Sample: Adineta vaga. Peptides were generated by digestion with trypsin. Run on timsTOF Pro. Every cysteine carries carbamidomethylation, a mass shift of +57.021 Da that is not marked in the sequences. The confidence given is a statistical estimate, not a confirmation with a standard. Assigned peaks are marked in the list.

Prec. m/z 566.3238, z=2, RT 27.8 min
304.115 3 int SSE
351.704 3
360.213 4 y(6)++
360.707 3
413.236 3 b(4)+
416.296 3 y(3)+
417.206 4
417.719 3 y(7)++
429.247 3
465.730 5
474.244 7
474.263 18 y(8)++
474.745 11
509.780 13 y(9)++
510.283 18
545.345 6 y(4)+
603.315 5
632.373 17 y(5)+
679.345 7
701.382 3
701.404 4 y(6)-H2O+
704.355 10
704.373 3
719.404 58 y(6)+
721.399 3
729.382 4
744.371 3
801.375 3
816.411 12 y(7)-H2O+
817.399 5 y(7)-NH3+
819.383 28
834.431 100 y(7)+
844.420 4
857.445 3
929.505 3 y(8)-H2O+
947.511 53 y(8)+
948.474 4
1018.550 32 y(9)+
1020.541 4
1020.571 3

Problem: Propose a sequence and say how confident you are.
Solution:
1) LAIDSSELKR (confidence 0.99)

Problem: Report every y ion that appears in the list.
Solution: y3, y4, y5, y6, y7, y8 and y9.

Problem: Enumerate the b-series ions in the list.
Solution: b4.